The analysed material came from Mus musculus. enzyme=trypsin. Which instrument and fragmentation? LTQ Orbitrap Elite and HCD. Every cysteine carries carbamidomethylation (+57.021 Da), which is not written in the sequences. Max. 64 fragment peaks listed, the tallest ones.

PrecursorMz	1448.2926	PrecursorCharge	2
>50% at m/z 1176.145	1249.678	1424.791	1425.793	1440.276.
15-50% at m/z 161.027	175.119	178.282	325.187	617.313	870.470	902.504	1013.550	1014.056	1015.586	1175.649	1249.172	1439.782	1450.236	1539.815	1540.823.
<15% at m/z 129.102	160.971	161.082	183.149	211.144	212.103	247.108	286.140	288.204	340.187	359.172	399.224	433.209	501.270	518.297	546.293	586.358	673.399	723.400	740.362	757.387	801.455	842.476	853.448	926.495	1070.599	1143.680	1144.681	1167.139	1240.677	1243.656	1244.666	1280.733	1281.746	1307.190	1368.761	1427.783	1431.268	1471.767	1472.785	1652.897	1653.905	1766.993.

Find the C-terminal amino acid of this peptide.
Arginine [R].

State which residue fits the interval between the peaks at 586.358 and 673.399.
The step is 87.041; serine (S) has residue mass 87.032 and matches it.

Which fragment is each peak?
175.119 = y(1); 286.140 = GLD internal; 288.204 = y(2); 325.187 = PNL internal; 359.172 = FPN internal; 399.224 = b(4); 433.209 = GLDF internal; 518.297 = a(5); 546.293 = b(5); 586.358 = y(5); 673.399 = y(6); 740.362 = b(7)-NH3; 757.387 = b(7); 801.455 = y(7); 842.476 = a(8); 853.448 = b(8)-NH3; 870.470 = b(8); 902.504 = y(8); 1013.550 = y(18)²⁺; 1014.056 = y(18)²⁺ isotope; 1015.586 = y(9); 1143.680 = y(10); 1144.681 = y(10) isotope; 1167.139 = y(21)-NH3²⁺; 1175.649 = y(21)²⁺; 1240.677 = y(22)-NH3²⁺; 1243.656 = b(11); 1244.666 = b(11) isotope; 1249.172 = y(22)²⁺; 1280.733 = y(11); 1281.746 = y(11) isotope; 1424.791 = y(13); 1425.793 = y(13) isotope; 1439.782 = precursor-NH3²⁺; 1440.276 = precursor-NH3²⁺ isotope; 1471.767 = b(13); 1539.815 = y(14); 1540.823 = y(14) isotope; 1652.897 = y(15); 1653.905 = y(15) isotope

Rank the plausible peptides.
LGLDFPNLPYLIDGSHKITQSNAILR
Assignment confidence: confident

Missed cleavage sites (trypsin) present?
1 missed: after K17.

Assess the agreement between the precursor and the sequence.
The error is +1.8 ppm, given a calculated m/z of 1448.2900.

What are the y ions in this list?
y1, y2, y5, y6, y7, y8, y9, y10, y11, y13, y14, y15, y18, y21 and y22.